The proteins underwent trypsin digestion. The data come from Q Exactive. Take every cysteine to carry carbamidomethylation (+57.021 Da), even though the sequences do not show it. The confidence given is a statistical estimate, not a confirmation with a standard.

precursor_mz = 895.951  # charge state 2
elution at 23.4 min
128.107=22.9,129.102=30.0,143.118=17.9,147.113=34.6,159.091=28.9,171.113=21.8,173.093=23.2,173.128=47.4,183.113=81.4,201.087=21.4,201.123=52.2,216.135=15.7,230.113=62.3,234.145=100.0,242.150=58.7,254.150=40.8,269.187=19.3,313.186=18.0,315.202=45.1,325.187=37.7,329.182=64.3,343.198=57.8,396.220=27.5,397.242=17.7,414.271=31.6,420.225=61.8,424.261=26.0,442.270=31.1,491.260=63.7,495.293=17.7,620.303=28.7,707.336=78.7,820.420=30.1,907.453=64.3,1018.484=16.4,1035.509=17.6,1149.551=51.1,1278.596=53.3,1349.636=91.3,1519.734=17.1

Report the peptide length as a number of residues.
17 residues in total.

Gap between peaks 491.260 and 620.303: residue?
The step is 129.043; glutamate (E) has residue mass 129.043 and matches it.

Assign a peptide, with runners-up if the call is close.
1. VTAGLAENQSLSEAWSK: 99%

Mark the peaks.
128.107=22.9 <none>,129.102=30.0 <y1-18>,143.118=17.9 <GL-28 internal>,147.113=34.6 <y1>,159.091=28.9 <imm W>,171.113=21.8 <GL internal>,173.093=23.2 <TA internal>,173.128=47.4 <a2>,183.113=81.4 <b2-18>,201.087=21.4 <AE internal>,201.123=52.2 <b2>,216.135=15.7 <y2-18>,230.113=62.3 <TAG internal>,234.145=100.0 <y2>,242.150=58.7 <AGL internal>,254.150=40.8 <b3-18>,269.187=19.3 <none>,313.186=18.0 <AGLA internal>,315.202=45.1 <none>,325.187=37.7 <none>,329.182=64.3 <b4>,343.198=57.8 <TAGL internal>,396.220=27.5 <none>,397.242=17.7 <none>,414.271=31.6 <a5>,420.225=61.8 <y3>,424.261=26.0 <none>,442.270=31.1 <b5>,491.260=63.7 <y4>,495.293=17.7 <b6-18>,620.303=28.7 <y5>,707.336=78.7 <y6>,820.420=30.1 <y7>,907.453=64.3 <y8>,1018.484=16.4 <y9-17>,1035.509=17.6 <y9>,1149.551=51.1 <y10>,1278.596=53.3 <y11>,1349.636=91.3 <y12>,1519.734=17.1 <y14>

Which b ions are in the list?
b2, b4 and b5.

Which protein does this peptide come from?
Photosystem II CP47 reaction center protein (psbB, A0A0G2QXZ3), residues 288 to 304.

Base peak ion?
That's y2 at m/z 234.145, in other words the last 2 residues (SK), charge 1+.